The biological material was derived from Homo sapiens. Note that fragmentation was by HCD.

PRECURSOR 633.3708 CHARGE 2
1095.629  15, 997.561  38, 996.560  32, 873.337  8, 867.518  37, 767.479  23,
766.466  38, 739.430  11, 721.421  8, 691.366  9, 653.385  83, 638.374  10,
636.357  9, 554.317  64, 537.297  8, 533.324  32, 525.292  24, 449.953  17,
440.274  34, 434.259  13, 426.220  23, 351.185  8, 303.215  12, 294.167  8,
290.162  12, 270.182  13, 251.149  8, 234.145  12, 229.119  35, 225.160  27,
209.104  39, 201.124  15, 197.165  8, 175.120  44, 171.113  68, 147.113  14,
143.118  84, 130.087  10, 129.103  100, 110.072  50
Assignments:
110.072 → imm. H
129.103 → y1-18
130.087 → y1-17
143.118 → a2
147.113 → y1
171.113 → b2
201.124 → int(VE-28)
229.119 → int(VE)
270.182 → b3
294.167 → int(HR)
303.215 → y2
434.259 → y7(2+)
440.274 → y3
554.317 → y4
636.357 → y5-17
653.385 → y5
766.466 → y6
867.518 → y7
996.560 → y8
997.561 → y8 M+1
1095.629 → y9
Proposed peptide: AVVETLVNHRK
How sure: 0.99
Could also be: none
Formula: C55H96N18O16
Calculated mass: 1264.7252 Da
Precursor error: +1.5 ppm
Explained intensity: 70%
Bonds covered: 9 of 10
Protein's organism: Homo sapiens